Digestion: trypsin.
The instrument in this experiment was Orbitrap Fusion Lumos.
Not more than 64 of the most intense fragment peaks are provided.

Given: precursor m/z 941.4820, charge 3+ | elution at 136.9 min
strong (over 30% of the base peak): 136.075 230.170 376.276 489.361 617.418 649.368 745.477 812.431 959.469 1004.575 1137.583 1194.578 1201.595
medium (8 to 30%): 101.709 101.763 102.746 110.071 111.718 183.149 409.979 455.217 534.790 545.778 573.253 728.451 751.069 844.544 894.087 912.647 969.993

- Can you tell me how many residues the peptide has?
  Number of residues: 21.

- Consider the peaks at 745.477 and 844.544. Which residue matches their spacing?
  Here the gap is 99.067, a match for valine (V) with its residue mass of 99.068.

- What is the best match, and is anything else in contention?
  HGLEVIYM(+15.99)IEPIDEYC(+57.02)VQQLK(+229.16) 99%

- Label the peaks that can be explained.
  376.276 y1, 489.361 y2, 617.418 y3, 745.477 y4, 844.544 y5, 1004.575 y6, 649.368 b6, 812.431 b7, 959.469 b8, 1201.595 b10, 728.451 y4-NH3, 455.217 internal EPID, 110.071 imm(H), 136.075 imm(Y), 230.170 intact tag

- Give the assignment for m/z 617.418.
  At m/z 617.418 the ion is y3, which denotes the last 3 residues (QLK), charge 1+.

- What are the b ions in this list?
  b6, b7, b8 and b10.

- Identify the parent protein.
  Heat shock protein 90 alpha family class A member 1 (HSP90AA1, A0ABI7XXT9), residues 570 to 590.